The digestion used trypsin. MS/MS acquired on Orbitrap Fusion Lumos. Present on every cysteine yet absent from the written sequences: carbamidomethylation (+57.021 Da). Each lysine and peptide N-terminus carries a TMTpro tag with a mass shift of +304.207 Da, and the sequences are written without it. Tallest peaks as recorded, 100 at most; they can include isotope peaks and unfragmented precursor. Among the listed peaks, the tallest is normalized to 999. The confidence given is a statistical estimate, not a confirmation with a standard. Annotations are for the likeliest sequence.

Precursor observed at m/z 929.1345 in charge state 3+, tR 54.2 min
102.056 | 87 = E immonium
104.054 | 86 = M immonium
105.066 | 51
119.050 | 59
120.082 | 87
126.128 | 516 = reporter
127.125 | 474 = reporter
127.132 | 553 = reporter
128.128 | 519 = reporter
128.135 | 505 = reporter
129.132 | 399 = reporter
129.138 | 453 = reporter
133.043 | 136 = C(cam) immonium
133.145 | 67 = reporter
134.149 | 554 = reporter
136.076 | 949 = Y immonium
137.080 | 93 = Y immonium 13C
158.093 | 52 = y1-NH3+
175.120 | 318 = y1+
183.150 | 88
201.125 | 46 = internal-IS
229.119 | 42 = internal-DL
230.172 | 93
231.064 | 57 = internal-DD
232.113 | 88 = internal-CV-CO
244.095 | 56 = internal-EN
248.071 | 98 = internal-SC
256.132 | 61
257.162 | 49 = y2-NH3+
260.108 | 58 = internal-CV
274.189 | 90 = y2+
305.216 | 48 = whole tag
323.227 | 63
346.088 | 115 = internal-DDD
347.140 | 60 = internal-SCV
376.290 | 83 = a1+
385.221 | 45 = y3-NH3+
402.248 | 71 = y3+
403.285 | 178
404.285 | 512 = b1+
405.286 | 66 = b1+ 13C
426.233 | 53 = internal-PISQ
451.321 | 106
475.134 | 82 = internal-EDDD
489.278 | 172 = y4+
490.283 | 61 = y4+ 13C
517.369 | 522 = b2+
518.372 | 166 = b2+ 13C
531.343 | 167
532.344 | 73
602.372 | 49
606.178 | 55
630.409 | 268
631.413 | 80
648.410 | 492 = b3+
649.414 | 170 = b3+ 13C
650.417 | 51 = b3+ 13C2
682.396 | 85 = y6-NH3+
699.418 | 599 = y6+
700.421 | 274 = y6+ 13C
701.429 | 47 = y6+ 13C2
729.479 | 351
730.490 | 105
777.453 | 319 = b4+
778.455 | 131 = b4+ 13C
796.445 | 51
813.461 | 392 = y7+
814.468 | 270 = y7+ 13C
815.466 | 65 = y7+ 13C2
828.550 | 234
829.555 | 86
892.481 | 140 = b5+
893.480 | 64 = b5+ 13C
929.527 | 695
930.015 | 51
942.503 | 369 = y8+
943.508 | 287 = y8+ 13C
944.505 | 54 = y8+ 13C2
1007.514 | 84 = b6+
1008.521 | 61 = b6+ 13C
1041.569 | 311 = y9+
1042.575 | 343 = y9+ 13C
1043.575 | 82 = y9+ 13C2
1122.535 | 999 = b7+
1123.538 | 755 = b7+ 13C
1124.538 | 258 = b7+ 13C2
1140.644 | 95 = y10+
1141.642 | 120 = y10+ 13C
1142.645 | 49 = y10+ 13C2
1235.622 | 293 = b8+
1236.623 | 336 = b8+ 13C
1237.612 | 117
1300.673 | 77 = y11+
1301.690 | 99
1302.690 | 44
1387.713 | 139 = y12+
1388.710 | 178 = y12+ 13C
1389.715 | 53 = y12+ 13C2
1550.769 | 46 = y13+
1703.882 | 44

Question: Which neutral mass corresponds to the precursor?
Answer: Neutral mass: 2784.382 Da; formula: (m/z − 1.00728) × 3.

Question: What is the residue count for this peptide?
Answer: Number of residues: 21.

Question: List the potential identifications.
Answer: VLMEDDDLYSCVVENPISQVR, very high, 99%

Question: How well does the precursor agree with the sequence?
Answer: Since the calculated m/z is 929.1284, the error works out to +6.5 ppm.

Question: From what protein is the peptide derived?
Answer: Hepatic and glial cell adhesion molecule (Hepacam, Q640R3), residues 207 to 227.

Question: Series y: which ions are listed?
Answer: y1, y2, y3, y4, y6, y7, y8, y9, y10, y11, y12 and y13.